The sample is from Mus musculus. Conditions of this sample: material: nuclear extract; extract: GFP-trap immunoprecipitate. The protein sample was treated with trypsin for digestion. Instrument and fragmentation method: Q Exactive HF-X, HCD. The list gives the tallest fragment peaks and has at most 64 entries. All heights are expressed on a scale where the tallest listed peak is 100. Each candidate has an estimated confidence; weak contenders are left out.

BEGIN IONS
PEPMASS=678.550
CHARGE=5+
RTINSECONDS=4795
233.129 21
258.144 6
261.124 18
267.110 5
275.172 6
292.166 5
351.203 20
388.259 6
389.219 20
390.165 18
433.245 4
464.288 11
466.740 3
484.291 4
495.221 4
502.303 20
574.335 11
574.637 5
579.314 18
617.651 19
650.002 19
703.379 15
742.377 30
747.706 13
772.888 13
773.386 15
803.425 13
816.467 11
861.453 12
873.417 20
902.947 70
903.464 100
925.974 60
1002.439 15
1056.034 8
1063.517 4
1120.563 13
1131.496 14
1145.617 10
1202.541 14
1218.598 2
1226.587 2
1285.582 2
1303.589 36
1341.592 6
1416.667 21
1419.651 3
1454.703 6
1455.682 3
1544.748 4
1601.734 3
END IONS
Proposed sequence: HEEVKELYQRLPAGAEPYEFVSLEWLQK
Confidence in the match: highly likely
Mods: none; Formula: C157H234N38O46; Backbone bonds with an ion: 12 of 27; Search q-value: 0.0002; From protein: Ubiquitin carboxyl-terminal hydrolase 48 (Usp48, Q3V0C5); Organism: Mus musculus; Measured neutral mass: 3387.714 Da; Order not shown by the fragments: H1-E2, E3-V4, K5-A15, F20-S22, Q27-K28
Fragment ions: 258.144 [y(2)-NH3]; 267.110 [b(2)]; 275.172 [y(2)]; 388.259 [y(3)]; 390.165 [int EPY]; 495.221 [b(4)]; 574.335 [y(4)]; 574.637 [b(15)^3]; 617.651 [b(16)^3]; 650.002 [b(17)^3]; 703.379 [y(5)]; 816.467 [y(6)]; 861.453 [b(15)^2]; 925.974 [b(16)^2]; 1056.034 [b(18)^2]; 1120.563 [b(19)^2]
Probable co-eluting peptide: NLPYKITAEEMYDIFGK (3+, m/z 678.01): 351.203 [y(3)]; 464.288 [y(4)]; 579.314 [y(5)]; 742.377 [y(6)]; 873.417 [y(7)]; 1202.541 [y(10)]; 1303.589 [y(11)]; 1416.667 [y(12)]